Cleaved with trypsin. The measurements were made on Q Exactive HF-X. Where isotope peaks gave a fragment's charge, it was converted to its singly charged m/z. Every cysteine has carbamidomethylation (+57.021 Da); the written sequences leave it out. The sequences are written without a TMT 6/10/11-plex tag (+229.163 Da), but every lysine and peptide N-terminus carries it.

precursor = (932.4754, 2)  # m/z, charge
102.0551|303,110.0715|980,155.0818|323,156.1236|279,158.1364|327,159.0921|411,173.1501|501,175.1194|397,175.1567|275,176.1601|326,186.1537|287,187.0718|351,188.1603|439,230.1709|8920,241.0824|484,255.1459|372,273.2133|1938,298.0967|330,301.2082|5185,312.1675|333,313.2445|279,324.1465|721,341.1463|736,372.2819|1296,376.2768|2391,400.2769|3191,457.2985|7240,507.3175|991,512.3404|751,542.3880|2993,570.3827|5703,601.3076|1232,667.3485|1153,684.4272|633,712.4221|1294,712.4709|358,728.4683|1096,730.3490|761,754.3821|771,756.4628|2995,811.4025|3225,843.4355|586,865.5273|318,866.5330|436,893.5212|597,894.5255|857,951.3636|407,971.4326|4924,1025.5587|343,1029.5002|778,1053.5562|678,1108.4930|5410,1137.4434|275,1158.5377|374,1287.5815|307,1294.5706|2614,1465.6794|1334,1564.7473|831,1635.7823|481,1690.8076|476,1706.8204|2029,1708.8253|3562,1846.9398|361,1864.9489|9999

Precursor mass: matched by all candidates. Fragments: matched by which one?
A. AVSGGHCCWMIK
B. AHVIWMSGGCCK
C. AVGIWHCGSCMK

Answer: C (AVGIWHCGSCMK).

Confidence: 99%
Ions assigned: tag ion (230.1709), b3 (457.2985), b4 (570.3827), y7 (1108.4930), b1 (301.2082), y6 (971.4326), y5 (811.4025), b2 (400.2769), b5 (756.4628), a4 (542.3880), y8 (1294.5706), y1 (376.2768), a1 (273.2133), a2 (372.2819), y3 (667.3485), a5 (728.4683), y2 (507.3175), immonium H (110.0715), y4 (754.3821), internal-WH (324.1465), b7 (1053.5562), b6 (893.5212), immonium W (159.0921), a7 (1025.5587), internal-HC (298.0967), a6 (865.5273)